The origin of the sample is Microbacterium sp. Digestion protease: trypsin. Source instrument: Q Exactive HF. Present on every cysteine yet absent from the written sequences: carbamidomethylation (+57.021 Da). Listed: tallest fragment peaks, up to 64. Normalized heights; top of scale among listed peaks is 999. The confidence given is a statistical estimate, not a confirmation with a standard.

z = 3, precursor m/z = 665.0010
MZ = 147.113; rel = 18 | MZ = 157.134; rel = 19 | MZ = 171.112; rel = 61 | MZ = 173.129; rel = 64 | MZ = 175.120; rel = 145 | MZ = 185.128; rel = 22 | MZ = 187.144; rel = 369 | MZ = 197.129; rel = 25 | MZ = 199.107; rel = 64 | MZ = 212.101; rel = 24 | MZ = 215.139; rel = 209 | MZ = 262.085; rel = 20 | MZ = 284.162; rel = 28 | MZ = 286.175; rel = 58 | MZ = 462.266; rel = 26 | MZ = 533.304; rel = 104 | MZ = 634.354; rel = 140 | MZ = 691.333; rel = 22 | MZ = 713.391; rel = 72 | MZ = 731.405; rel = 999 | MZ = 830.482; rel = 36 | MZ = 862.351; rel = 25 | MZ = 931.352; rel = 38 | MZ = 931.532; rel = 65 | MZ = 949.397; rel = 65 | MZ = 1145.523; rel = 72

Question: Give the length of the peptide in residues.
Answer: It has 19 residues.

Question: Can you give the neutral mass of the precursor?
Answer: 1991.981 Da; that is (m/z − 1.00728) times 3.

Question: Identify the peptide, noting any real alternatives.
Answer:
1. TLAANM[+15.9949]DESLTVPTATSVR - very high

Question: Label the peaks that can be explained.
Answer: 157.13 is internal LA-CO, 171.11 is internal PT-CO, 175.12 is y1, 185.13 is internal LA, 187.14 is a2, 197.13 is b2-H2O, 199.11 is internal PT, 215.14 is b2, 262.09 is internal NM[+15.9949], 286.18 is b3, 462.27 is y4, 533.30 is y5, 634.35 is y6, 713.39 is y7-H2O, 731.41 is y7, 830.48 is y8, 862.35 is b8, 931.53 is y9, 949.40 is b9, 1145.52 is b11-H2O

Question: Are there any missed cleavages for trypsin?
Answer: No.

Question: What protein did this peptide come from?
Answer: Multifunctional oxoglutarate decarboxylase/oxoglutarate dehydrogenase thiamine pyrophosphate-binding subunit/dihydrolipoyllysine-residue succinyltransferase subunit (F6W70_06085, A0AAD3ZZE2, Microbacterium maritypicum), residues 128 to 146; number of other genes with the same peptide: 3.

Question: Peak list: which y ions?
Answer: y1, y4, y5, y6, y7, y8 and y9.